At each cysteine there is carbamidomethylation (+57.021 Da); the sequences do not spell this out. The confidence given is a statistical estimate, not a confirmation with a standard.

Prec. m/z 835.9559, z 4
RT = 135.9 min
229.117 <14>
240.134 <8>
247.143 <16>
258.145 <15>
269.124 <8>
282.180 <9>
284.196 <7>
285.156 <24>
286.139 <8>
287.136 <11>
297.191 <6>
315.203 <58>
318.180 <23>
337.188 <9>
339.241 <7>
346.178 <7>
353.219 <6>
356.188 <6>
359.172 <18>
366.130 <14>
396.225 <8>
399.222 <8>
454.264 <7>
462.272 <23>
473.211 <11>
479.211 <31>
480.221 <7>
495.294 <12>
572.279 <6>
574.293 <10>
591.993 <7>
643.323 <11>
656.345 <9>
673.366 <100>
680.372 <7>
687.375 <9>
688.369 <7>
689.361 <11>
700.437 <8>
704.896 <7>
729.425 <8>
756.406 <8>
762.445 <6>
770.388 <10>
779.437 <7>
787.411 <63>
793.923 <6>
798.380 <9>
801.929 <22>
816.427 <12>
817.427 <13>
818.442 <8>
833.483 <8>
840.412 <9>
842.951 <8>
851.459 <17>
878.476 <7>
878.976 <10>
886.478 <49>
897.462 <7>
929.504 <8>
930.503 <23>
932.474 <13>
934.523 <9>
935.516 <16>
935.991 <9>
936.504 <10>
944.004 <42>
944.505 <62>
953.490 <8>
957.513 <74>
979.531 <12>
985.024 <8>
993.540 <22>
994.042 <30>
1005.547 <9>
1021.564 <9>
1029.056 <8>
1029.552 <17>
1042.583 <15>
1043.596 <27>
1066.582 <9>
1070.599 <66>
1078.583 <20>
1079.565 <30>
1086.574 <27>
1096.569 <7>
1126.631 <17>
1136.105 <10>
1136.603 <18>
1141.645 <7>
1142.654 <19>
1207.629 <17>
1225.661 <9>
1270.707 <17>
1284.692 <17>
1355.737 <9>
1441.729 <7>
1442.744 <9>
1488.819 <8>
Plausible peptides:
1. LSYDPIKDFKPIANVANVAN[Deamidated]VIAVNPNFPAK 98%
PTMs: deamidation on N20
Elemental formula: C155H242N38O44
Error: +2.3 ppm
Explained intensity: 63%
Protein: Extra-cytoplasmic Solute Receptor protein (bug, Q1LR19)
Position in protein: 109-139
Observed mass: 3339.794 Da
Residues the ladder does not order: L1-D4, P5-D8, F9-K10, P11-A13, A16-N17, P26-N27, P29-K31
Identified fragments: 282.18 [internal PIA] | 284.20 [internal VIA] | 285.16 [internal ANV] | 286.14 [internal VAN[Deamidated]] | 297.19 [y3-H2O] | 315.20 [y3] | 337.19 [y6++] | 339.24 [internal PIK] | 346.18 [b3-H2O] | 359.17 [internal PNF] | 366.13 [internal SYD] | 396.23 [internal PIAN] | 399.22 [internal AN[Deamidated]VI] | 454.26 [internal DPIK] | 462.27 [y4] | 473.21 [internal NPNF] | 479.21 [b4] | 495.29 [internal PIANV] | 656.35 [y6-NH3] | 673.37 [y6] | 729.43 [internal PIKDFK] | 770.39 [y7-NH3] | 787.41 [y7] | 801.93 [b14++] | 842.95 [b15-NH3++] | 851.46 [b15++] | 878.48 [b16-NH3++] | 878.98 [b16-NH3++ M+1] | 886.48 [y8] | 932.47 [b8] | 944.00 [b17++] | 944.51 [b17++ M+1] | 957.51 [y9] | 985.02 [b18-NH3++] | 993.54 [b18++] | 994.04 [b18++ M+1] | 1029.06 [b19++] | 1029.55 [b19++ M+1] | 1070.60 [y10] | 1086.57 [b20++] | 1136.11 [b21++] | 1136.60 [b21++ M+1] | 1207.63 [b10] | 1284.69 [y12] | 1355.74 [y13] | 1488.82 [b13]

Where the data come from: The sample is from Cupriavidus metallidurans CH34. Experimental condition: medium: Tris-buffered mineral salt medium with sodium gluconate. The protease used was trypsin. Which instrument and fragmentation? Orbitrap Exploris 480 and HCD.